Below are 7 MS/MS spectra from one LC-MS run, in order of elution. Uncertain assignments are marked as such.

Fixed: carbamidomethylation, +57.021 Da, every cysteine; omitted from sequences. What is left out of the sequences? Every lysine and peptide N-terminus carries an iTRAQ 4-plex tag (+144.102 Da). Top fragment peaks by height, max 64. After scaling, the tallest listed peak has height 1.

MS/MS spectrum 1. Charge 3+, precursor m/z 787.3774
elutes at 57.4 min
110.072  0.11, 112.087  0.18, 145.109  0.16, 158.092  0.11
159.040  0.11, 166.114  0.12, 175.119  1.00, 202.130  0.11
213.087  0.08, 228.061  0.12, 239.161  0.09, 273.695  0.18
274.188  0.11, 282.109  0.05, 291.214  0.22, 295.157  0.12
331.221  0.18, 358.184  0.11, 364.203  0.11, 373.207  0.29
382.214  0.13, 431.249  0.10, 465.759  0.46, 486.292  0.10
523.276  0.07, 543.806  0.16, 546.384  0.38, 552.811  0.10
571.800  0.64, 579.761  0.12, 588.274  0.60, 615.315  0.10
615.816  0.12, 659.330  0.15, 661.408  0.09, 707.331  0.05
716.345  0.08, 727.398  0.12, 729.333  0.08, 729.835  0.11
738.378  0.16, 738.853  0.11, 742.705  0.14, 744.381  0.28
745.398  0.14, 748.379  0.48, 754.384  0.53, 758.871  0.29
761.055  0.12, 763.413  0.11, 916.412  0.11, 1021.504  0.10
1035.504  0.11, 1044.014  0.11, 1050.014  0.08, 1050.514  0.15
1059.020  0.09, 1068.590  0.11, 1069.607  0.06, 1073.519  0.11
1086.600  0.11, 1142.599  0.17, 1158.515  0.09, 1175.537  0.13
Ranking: {"GSS[+79.9663]KDLLDNQSQEEQRR via the M+2 peak": 0.20, "GS[+79.9663]SKDLLDNQSQEEQRR via the M+2 peak": 0.15, "GSSKDLLDNQS[+79.9663]QEEQ[+0.9840]RR via the M+1 peak": 0.05}
Matched peaks (best match):
175.119: y1
373.207: b5-H3PO4(2+)
112.087: imm R-NH3
331.221: y2
145.109: whole tag
543.806: b8-H3PO4(2+)
745.398: b5-H3PO4
166.114: y2(2+)
1086.600: b8-H3PO4
358.184: b3-H3PO4
202.130: b1
158.092: y1-NH3
1035.504: y15(2+)
486.292: b7-H3PO4(2+)

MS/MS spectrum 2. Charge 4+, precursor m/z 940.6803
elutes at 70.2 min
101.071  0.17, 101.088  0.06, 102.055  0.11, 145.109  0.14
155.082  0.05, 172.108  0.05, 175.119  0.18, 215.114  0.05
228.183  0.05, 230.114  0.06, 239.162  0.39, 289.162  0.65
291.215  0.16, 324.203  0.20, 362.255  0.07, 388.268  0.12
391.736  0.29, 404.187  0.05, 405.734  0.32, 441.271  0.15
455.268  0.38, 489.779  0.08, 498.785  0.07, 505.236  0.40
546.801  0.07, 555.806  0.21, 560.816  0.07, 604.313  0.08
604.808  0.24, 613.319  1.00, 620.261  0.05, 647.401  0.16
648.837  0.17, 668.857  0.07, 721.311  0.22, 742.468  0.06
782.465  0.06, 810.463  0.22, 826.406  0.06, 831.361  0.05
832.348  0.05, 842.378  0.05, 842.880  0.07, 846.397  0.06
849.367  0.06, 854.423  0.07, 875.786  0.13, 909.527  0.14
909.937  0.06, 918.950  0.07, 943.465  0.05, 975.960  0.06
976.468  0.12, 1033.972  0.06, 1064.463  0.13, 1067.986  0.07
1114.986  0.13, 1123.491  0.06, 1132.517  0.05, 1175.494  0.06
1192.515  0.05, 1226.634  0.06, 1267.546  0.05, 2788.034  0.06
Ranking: {"TKEYVSNDATQS[+79.9663]DDEEKLQSQQTDTDGGR via the M+2 peak": 0.85, "TKEYVSNDAT[+79.9663]QSDDEEKLQSQQTDTDGGR via the M+2 peak": 0.10}
Calculated monoisotopic mass: 3756.6965 Da
Matched intensity: 70%
Matched peaks (best match):
613.319: b8(2+)
289.162: y3
505.236: y5
455.268: b5(2+)
405.734: b4(2+)
604.808: b8-NH3(2+)
810.463: b4
721.311: y7
555.806: b7(2+)
324.203: b3(2+)
175.119: y1
101.071: imm Q
648.837: b9(2+)
647.401: b3
145.109: whole tag
909.527: b5
1064.463: y10
976.468: y16(2+) iso1
102.055: imm E
489.779: b6-H2O(2+)
604.313: b8-H2O(2+)
546.801: b7-H2O(2+)
1067.986: y18-H3PO4(2+)
498.785: b6(2+)
909.937: y15-NH3(2+)
782.465: a4
975.960: y16(2+)
230.114: internal TQ
1175.494: y11-NH3
849.367: y8
620.261: y6
404.187: y4
215.114: y2-NH3
832.348: y8-NH3
831.361: y8-H2O
1192.515: y11

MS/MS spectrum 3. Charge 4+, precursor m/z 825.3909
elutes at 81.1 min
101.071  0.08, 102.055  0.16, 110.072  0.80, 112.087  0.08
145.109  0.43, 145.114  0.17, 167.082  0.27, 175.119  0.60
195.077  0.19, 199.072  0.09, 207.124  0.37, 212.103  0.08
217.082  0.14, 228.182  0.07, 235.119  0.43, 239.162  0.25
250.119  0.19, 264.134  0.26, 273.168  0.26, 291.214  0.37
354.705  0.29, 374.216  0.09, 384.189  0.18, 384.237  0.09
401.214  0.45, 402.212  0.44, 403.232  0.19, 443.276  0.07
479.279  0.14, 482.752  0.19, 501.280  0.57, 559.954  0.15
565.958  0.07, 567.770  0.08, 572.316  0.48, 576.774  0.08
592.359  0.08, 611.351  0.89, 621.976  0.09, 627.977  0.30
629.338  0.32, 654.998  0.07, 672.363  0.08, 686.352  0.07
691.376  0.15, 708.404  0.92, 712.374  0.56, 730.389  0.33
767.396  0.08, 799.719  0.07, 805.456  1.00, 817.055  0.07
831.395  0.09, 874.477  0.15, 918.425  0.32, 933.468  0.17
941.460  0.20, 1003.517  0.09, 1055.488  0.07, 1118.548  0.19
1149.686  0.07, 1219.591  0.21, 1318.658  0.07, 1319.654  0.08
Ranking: {"QEVAGTPHSGAEKDADVSEES[+79.9663]PPPLPER via the M+1 peak": 0.99}
Calculated monoisotopic mass: 3296.5442 Da
Matched intensity: 76%
Matched peaks:
805.456: y7
708.404: y6
611.351: y5
110.072: imm H
175.119: y1
501.280: b3
712.374: b6-H2O
572.316: b4
401.214: y3
402.212: b2
145.109: whole tag
235.119: internal PH
207.124: internal PH-CO
730.389: b6
629.338: b5
627.977: b16(3+)
354.705: y6(2+)
273.168: b1
1219.591: y11-H3PO4
941.460: b16(2+)
403.232: y7(2+)
1118.548: y20-H3PO4(2+)
482.752: b8(2+)
384.189: y3-NH3
102.055: imm E
874.477: y8-H3PO4
691.376: y6-NH3
217.082: internal SE
374.216: a2
199.072: internal SE-H2O
1003.517: y9-H3PO4
101.071: imm Q
1319.654: y12-H3PO4 iso1
112.087: imm R-NH3
565.958: b14(3+)
1318.658: y12-H3PO4

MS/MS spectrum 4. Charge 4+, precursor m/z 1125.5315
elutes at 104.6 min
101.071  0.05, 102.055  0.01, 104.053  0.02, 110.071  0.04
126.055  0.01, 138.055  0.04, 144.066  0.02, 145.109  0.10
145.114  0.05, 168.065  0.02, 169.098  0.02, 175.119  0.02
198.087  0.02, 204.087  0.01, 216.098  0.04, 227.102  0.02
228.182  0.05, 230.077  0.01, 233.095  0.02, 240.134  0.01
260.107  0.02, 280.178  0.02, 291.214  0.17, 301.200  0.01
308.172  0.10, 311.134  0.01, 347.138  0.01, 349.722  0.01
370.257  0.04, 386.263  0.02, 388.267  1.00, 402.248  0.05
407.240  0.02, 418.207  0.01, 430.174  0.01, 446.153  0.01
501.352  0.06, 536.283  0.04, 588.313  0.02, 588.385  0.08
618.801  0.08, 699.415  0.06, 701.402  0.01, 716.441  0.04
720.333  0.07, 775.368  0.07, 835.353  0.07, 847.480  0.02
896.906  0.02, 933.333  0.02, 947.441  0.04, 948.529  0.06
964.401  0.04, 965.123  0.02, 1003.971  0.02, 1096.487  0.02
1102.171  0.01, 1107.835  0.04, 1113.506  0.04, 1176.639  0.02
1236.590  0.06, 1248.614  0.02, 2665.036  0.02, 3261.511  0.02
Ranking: {"YVES[+79.9663]DDEKPTDENVNEKAATENSENDITMQSLPK via the M+2 peak": 0.99}
Calculated monoisotopic mass: 4496.0913 Da
Matched intensity: 79%
Matched peaks:
388.267: y2
291.214: y1
308.172: b1
145.109: whole tag
588.385: y4
618.801: b8-H3PO4(2+)
835.353: b6-H3PO4
775.368: b11-H3PO4(2+)
720.333: b5-H3PO4
948.529: y7
699.415: y5-NH3
1236.590: b8-H3PO4
501.352: y3
101.071: imm Q
402.248: internal EK
536.283: b3
370.257: y2-H2O
716.441: y5
964.401: b7-H3PO4
216.098: internal QS
198.087: internal QS-H2O
260.107: internal MQ
104.053: imm M
896.906: b13-H3PO4(2+)
407.240: b2
233.095: internal TM
847.480: y6
280.178: a1
1176.639: y9
933.333: b6
446.153: internal SEND
347.138: internal MQS
102.055: imm E
349.722: y5-H2O(2+)
230.077: internal ND

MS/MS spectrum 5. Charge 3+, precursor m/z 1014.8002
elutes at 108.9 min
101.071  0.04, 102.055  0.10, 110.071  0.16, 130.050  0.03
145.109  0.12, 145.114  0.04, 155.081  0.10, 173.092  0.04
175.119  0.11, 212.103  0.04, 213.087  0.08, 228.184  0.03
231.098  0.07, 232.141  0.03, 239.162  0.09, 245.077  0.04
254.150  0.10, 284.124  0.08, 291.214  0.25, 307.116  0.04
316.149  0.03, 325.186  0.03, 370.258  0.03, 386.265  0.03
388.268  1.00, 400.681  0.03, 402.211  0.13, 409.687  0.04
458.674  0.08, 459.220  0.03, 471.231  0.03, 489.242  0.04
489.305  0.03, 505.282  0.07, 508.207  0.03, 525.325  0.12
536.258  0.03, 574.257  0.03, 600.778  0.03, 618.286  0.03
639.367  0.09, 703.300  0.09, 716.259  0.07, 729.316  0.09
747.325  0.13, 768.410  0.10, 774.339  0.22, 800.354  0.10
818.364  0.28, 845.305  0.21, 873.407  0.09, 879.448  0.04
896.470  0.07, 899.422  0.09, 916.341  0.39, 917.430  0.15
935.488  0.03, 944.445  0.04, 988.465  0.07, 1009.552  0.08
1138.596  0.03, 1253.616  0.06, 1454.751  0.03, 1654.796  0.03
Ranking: {"STS[+79.9663]SEEAVATEAGGSSLDELQENHPK via the M+1 peak": 0.55, "ST[+79.9663]SSEEAVATEAGGSSLDELQENHPK via the M+1 peak": 0.25, "STSS[+79.9663]EEAVATEAGGSSLDELQENHPK via the M+1 peak": 0.15}
Matched peaks (best match):
388.268: y2
916.341: b7
818.364: b7-H3PO4
291.214: y1
845.305: b6
110.071: imm H
917.430: b8-H3PO4
747.325: b6-H3PO4
402.211: b3-H3PO4
525.325: y3
145.109: whole tag
768.410: y5
155.081: internal AT-H2O
102.055: imm E
639.367: y4
213.087: internal TE-H2O
1009.552: y7
716.259: b5
505.282: y7(2+)
896.470: y6
988.465: b9-H3PO4
231.098: internal TE
1253.616: y9
245.077: internal DE
489.242: b4-H3PO4
173.092: internal AT
879.448: y6-NH3
101.071: imm Q
1138.596: y8
232.141: b1
1654.796: y14
316.149: internal SLD
618.286: b5-H3PO4
370.258: y2-H2O

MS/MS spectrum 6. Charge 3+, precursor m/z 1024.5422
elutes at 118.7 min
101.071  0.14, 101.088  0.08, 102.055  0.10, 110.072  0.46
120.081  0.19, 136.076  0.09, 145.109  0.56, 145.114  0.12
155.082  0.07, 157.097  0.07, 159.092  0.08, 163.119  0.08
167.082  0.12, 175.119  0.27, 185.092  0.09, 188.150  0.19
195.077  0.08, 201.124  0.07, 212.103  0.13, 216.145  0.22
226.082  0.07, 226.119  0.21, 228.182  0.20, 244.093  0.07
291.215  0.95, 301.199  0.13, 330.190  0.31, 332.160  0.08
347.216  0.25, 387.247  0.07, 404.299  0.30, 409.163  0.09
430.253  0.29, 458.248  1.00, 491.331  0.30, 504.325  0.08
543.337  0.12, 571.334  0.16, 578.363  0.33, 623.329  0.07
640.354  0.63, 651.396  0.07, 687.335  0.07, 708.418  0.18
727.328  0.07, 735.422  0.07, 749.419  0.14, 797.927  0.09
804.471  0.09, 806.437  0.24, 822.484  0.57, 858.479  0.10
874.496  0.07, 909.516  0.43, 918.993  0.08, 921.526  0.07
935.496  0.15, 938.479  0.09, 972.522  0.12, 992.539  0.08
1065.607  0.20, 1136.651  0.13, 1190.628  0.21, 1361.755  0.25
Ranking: {"ANQIS[+79.9663]PSNSSLKNPQAGVSPFSSLK via the M+1 peak": 0.95}
Calculated monoisotopic mass: 3069.5861 Da
Matched intensity: 71%
Matched peaks:
458.248: b3
291.215: y1
640.354: b5-H3PO4
822.484: y6
145.109: whole tag
909.516: y7
578.363: y4
330.190: b2
491.331: y3
404.299: y2
430.253: a3
1361.755: y12
806.437: b13-H3PO4(2+)
216.145: b1
226.119: internal PQ
1065.607: y9
120.081: imm F
188.150: a1
571.334: b4
101.071: imm Q
749.419: b12-H3PO4(2+)
1136.651: y10
212.103: internal NP
543.337: a4
167.082: internal PS-H2O
185.092: internal PS
938.479: b8-H3PO4
804.471: y6-H2O
918.993: b15-H3PO4(2+)
332.160: internal SPF
201.124: internal SL
387.247: internal KN
157.097: internal GV
874.496: y14(2+)

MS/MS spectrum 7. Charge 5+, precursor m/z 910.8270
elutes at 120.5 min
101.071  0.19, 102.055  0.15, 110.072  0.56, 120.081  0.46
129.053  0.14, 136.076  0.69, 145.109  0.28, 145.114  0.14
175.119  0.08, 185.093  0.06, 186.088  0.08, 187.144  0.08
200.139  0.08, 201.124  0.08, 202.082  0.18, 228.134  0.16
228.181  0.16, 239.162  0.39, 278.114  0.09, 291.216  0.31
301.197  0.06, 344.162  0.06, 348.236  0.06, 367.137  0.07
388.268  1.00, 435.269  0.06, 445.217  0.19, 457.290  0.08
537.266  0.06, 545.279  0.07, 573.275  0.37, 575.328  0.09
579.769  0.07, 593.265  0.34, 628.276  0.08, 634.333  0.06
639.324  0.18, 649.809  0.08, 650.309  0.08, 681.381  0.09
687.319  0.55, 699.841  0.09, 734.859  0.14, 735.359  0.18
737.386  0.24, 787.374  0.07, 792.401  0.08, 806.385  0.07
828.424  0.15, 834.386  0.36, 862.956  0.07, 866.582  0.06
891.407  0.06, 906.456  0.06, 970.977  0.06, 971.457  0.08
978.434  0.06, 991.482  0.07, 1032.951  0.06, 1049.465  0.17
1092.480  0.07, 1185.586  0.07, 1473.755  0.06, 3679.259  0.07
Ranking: {"DANQNFGSNYNSGQTLNLSLDLTHNNGKFNSDSHS[+79.9663]PK via the M+2 peak": 0.85}
Calculated monoisotopic mass: 4547.1104 Da
Matched intensity: 61%
Matched peaks:
388.268: y2
136.076: imm Y
110.072: imm H
687.319: b5
120.081: imm F
573.275: b4
834.386: b6
291.216: y1
145.109: whole tag
737.386: y11-H3PO4(2+)
101.071: imm Q
445.217: b3
202.082: internal SN
228.134: internal LN
278.114: internal NY
681.381: y5-H3PO4
186.088: internal AN
457.290: y3-H3PO4
201.124: internal LS
200.139: internal LN-CO
1092.480: b9
545.279: a4
1473.755: y11-H3PO4
978.434: b8
891.407: b7

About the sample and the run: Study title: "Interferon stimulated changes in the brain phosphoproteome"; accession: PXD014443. The sample under study is from Mus musculus. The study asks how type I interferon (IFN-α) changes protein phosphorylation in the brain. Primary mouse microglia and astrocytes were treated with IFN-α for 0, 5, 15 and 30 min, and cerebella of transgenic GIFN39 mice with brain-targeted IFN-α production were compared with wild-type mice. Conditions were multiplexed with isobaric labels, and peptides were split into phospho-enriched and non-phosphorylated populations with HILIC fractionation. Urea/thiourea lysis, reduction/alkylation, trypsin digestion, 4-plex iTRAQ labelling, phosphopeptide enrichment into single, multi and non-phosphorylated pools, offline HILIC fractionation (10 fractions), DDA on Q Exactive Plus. Experimental condition: material: primary astrocytes; extract: singly phosphorylated peptides; fraction: 2. The sample was digested using trypsin.